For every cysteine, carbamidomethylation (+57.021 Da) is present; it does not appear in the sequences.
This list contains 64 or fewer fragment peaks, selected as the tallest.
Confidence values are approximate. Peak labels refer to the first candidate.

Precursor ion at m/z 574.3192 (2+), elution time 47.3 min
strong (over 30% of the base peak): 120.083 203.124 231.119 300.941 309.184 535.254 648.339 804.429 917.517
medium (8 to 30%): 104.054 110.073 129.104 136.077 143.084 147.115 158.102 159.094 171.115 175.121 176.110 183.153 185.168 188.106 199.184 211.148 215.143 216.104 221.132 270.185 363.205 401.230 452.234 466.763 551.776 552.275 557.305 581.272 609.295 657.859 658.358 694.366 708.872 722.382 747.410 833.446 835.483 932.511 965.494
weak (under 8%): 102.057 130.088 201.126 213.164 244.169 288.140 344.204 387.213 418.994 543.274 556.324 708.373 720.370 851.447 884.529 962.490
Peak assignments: {"203.124": "a2", "804.429": "y8", "231.119": "b2", "648.339": "y6", "917.517": "y9", "535.254": "y5", "270.185": "int(VIG)", "175.121": "y1", "104.054": "imm M", "363.205": "y3", "401.230": "b4", "747.410": "y7", "344.204": "b3"}
Best candidate: MVIGVIGDTSR
Confidence: 99%
Formula: C48H86N14O16S | Theoretical neutral mass: 1146.6067 Da | Intensity explained: 37% | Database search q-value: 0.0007 | Residues the ladder does not order: M1-V2, G7-D8, T9-S10

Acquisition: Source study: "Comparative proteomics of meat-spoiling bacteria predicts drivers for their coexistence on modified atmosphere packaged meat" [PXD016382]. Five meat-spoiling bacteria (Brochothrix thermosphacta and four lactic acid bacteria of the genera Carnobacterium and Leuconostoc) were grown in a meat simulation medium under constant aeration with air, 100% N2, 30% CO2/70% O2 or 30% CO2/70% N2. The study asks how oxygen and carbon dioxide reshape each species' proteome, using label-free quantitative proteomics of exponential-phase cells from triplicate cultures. Enzymatic digestion was performed using trypsin. Precursors were fragmented using HCD; instrument: Q Exactive HF-X.